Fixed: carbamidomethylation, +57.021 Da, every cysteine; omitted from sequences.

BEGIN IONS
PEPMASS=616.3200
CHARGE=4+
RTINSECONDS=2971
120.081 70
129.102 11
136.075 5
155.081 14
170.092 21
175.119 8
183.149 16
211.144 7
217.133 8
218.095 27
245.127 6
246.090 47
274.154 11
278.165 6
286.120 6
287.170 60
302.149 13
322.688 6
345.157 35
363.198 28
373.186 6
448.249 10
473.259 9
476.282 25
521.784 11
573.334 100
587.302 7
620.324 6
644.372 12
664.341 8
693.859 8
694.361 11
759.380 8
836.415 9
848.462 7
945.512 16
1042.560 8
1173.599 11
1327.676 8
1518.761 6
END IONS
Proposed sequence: NMVPFPRLHFFMPGFAPLTSR, probability 0.99
Theoretical neutral mass: 2461.2551 Da
Precursor error: -1.7 ppm
Cleavages seen: 12 of 20
Stretches of unproven order: N1-M2, P4-F10, T19-S20
Ion assignments: 120.081 is Imm-F | 155.081 is int. PG | 175.119 is y1 | 183.149 is int. PL-28 | 211.144 is int. PL | 218.095 is a2 | 245.127 is y2-17 | 246.090 is b2 | 278.165 is y5-18(2+) | 286.120 is int. MPG | 287.170 is y5(2+) | 302.149 is int. PGF | 322.688 is y6(2+) | 345.157 is b3 | 363.198 is y3 | 373.186 is int. PGFA | 473.259 is y9(2+) | 476.282 is y4 | 573.334 is y5 | 620.324 is b10(2+) | 644.372 is y6 | 693.859 is b11(2+) | 694.361 is b11(2+) iso1 | 759.380 is b12(2+) | 836.415 is b14(2+) | 848.462 is y8 | 945.512 is y9

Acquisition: The sample under study is from Homo sapiens. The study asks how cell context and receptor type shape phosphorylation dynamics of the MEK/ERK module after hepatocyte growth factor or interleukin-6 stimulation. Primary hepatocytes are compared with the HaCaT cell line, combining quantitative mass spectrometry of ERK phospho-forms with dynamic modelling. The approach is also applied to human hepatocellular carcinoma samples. MS/MS fragmentation: HCD.